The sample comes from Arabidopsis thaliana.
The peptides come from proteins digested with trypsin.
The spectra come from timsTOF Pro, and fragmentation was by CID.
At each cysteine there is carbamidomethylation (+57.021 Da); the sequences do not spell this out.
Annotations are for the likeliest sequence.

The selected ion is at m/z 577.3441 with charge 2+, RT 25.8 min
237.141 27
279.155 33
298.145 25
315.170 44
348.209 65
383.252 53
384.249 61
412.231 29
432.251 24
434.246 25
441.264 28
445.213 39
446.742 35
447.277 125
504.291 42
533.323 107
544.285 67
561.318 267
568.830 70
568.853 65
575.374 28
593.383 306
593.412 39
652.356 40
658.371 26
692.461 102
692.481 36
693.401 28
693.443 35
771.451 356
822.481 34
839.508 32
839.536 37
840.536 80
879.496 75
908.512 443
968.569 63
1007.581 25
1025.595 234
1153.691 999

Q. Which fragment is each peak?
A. y5 (593.38) | y6 (692.46) | y8 (968.57) | y9 (1025.60) | b3 (315.17) | b7 (771.45) | b8 (908.51) | b9 (1007.58) | b9(2+) (504.29) | b3-17 (298.15) | b4-17 (445.21) | b5-17 (544.29) | p-17(2+) (568.83) | p (1153.69) | internal PLH (348.21) | internal VPLH (447.28)

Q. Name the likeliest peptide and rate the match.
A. KGEFVPLHVK, 99%